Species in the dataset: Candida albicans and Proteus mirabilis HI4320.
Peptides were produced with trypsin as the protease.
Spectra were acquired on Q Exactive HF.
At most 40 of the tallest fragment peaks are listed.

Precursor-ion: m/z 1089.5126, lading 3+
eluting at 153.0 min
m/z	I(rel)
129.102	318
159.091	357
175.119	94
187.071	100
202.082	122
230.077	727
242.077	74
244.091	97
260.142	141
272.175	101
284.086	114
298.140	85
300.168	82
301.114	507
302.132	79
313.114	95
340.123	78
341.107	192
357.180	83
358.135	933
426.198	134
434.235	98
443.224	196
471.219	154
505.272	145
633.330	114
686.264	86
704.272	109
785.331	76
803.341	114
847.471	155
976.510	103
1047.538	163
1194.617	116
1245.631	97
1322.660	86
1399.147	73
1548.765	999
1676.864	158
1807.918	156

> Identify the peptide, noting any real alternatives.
{"NDAGIWSGEETEAVMKPEQFAETLQATTGR": "99%"}

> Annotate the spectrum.
159.091: imm(W), 175.119: y1, 187.071: internal DA, 202.082: a2, 230.077: b2, 244.091: internal DAG, 260.142: internal MK, 272.175: internal IW-CO, 284.086: b3-NH3, 300.168: internal IW, 301.114: b3, 302.132: internal TEA, 340.123: b4-H2O, 341.107: b4-NH3, 358.135: b4, 434.235: y4, 443.224: a5, 471.219: b5, 505.272: y5, 633.330: y6, 976.510: y9, 1047.538: y10, 1194.617: y11, 1322.660: y12, 1548.765: y14, 1676.864: y15

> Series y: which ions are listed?
y1, y4, y5, y6, y9, y10, y11, y12, y14 and y15.

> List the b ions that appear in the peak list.
b2, b3, b4 and b5.

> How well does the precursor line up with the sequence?
Calculated m/z 1089.5139 implies an error of -1.2 ppm.

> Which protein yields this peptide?
tRNA threonylcarbamoyladenosine biosynthesis protein TsaB (rpf, B4EVV1, Proteus mirabilis), residues 132 to 161.